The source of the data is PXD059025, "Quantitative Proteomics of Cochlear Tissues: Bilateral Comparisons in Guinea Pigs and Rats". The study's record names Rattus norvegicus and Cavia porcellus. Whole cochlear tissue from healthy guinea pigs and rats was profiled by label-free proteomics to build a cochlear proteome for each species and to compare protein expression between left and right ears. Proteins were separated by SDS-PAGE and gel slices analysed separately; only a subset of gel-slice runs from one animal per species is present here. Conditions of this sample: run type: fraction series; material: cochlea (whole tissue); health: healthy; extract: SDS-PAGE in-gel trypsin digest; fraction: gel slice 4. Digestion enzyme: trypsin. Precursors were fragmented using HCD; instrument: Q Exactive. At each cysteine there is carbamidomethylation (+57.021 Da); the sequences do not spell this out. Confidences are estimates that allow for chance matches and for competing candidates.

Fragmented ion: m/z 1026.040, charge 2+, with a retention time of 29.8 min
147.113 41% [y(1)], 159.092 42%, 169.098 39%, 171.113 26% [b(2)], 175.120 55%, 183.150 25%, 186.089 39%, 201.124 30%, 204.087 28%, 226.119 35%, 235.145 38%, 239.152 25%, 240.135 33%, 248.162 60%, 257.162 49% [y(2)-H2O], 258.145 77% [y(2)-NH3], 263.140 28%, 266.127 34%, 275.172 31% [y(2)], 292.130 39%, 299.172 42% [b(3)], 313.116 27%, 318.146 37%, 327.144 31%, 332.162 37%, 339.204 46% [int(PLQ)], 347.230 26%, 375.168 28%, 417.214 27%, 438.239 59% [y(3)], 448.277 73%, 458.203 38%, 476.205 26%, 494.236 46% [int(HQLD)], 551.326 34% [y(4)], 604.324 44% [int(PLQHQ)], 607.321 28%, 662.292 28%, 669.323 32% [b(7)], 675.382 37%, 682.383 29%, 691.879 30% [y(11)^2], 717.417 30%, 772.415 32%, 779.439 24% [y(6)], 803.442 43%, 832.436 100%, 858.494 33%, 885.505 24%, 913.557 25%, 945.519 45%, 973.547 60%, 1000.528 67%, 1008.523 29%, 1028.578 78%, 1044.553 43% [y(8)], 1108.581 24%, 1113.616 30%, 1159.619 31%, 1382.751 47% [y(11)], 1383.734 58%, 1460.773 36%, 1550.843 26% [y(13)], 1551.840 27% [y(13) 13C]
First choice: LGQSDPAPLQHQLDIYQK (99%)
Modified residues: none; Molecular formula: C91H143N25O29; Calculated monoisotopic mass: 2050.0484 Da; Matched intensity: 29%; Cleavages seen: 10 of 17; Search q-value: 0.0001; From protein: transketolase (TKT, H0UT42); Position in protein: 156-173; Neutral mass: 2050.065 Da